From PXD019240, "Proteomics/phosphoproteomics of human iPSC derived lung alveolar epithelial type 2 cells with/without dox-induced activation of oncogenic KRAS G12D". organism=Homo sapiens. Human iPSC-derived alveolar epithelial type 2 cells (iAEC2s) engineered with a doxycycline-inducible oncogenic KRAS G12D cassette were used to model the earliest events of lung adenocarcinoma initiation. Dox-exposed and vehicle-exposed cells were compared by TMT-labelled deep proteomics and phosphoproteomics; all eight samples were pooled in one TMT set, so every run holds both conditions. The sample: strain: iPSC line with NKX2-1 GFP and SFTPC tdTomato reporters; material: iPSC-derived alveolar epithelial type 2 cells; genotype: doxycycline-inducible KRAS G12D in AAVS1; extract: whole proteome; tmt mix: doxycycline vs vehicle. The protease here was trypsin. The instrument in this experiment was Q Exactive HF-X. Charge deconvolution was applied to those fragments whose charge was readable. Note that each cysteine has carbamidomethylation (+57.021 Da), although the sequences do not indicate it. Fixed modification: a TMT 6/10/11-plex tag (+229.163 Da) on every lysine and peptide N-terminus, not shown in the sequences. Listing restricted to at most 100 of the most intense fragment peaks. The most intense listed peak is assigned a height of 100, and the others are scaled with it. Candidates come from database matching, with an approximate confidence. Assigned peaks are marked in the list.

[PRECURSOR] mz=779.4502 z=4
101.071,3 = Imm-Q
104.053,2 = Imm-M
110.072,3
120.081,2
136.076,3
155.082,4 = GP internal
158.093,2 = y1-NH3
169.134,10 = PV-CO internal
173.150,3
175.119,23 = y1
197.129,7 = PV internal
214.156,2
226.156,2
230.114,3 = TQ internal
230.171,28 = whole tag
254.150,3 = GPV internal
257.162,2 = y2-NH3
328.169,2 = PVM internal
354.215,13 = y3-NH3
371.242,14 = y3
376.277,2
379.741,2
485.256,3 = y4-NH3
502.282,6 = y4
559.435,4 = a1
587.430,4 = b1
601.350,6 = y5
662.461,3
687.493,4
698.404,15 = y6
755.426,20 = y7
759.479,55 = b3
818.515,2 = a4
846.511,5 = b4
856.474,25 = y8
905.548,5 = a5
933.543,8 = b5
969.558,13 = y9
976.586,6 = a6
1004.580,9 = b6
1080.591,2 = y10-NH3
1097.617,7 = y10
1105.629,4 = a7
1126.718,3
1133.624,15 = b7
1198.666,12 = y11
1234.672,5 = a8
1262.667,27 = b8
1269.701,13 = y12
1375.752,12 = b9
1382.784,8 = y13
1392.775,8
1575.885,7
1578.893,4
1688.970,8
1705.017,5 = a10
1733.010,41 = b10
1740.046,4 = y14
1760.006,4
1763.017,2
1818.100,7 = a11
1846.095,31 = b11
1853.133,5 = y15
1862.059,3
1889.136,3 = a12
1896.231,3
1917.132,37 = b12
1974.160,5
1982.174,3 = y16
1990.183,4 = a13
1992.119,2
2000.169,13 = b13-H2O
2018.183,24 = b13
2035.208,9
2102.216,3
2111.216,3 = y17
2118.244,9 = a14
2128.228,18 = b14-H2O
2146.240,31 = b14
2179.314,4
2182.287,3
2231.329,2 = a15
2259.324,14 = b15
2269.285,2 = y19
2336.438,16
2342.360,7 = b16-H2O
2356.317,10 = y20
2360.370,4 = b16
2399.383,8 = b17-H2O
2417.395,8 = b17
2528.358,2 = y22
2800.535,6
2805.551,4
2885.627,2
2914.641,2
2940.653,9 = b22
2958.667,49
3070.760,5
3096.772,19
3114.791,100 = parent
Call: KGDSSAEELKLATQLTGPVMPVR, 0.99
Theoretical neutral mass: 3113.7727 Da
Precursor mass error: -0.3 ppm
Share of listed intensity explained: 80%
Backbone bonds with an ion: 20 of 22
From protein: Large ribosomal subunit protein eL13 (RPL13, P26373)
Protein's organism: Homo sapiens
Neutral mass: 3113.772 Da
Residues whose order the peaks leave open: G2-D3, P21-V22